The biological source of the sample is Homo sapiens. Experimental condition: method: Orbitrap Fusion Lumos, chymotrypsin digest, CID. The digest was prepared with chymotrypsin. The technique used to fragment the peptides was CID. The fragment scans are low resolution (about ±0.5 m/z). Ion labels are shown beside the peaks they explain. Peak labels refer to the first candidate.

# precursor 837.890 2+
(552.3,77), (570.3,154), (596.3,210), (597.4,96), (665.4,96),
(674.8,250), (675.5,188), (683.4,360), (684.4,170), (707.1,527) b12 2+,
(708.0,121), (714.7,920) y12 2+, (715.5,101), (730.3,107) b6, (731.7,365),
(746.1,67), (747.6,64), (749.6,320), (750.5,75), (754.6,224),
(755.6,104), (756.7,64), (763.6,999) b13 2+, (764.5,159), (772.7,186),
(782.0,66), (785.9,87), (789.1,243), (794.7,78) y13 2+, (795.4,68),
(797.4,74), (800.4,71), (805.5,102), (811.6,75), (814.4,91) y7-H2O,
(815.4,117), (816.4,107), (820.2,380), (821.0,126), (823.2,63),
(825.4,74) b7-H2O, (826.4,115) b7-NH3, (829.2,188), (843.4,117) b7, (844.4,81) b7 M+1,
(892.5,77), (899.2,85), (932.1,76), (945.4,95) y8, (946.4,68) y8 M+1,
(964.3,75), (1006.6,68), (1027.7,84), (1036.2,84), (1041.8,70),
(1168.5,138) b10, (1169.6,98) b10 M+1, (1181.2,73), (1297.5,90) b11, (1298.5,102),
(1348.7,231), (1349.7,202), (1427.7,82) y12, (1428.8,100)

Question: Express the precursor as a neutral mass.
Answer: 1673.765 Da [(m/z − 1.00728) × 2].

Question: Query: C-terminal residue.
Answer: Methionine, i.e. M.

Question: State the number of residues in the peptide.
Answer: Peptide length = 14 residues.

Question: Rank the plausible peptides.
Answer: SC(+57.02)PQKELPDLEDLM - confident, 99%